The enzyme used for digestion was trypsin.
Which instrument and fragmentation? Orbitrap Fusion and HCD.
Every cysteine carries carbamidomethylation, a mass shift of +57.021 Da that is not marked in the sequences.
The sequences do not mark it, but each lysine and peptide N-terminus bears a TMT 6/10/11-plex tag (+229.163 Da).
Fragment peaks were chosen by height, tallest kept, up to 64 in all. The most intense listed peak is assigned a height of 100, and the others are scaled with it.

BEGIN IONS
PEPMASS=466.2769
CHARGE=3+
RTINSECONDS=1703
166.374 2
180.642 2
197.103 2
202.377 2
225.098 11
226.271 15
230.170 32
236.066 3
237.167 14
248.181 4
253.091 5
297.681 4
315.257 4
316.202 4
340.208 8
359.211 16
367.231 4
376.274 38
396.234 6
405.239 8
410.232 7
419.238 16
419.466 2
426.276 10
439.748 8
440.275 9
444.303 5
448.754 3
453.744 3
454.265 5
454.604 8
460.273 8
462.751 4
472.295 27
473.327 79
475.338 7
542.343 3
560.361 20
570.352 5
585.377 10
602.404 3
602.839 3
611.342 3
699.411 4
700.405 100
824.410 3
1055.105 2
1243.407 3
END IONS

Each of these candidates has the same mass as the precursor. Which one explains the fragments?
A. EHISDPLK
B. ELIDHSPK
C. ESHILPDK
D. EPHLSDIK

Choose B, ELIDHSPK. Number of matched b and y ions: 2 for A, 10 for B, 3 for C and 2 for D.

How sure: 99%
Annotated peaks: [(376.274, "y1"), (473.327, "y2"), (237.167, "y2(2+)"), (560.361, "y3"), (359.211, "b1"), (472.295, "b2"), (585.377, "b3"), (700.405, "b4"), (419.238, "b5(2+)"), (462.751, "b6(2+)"), (542.343, "y3-18"), (340.208, "y4-18(2+)"), (454.265, "y6-18(2+)"), (410.232, "b5-18(2+)"), (453.744, "b6-18(2+)"), (444.303, "a2"), (460.273, "prec-18(3+)"), (197.103, "int. HS-28"), (225.098, "int. HS"), (253.091, "int. DH"), (230.170, "tag ion")]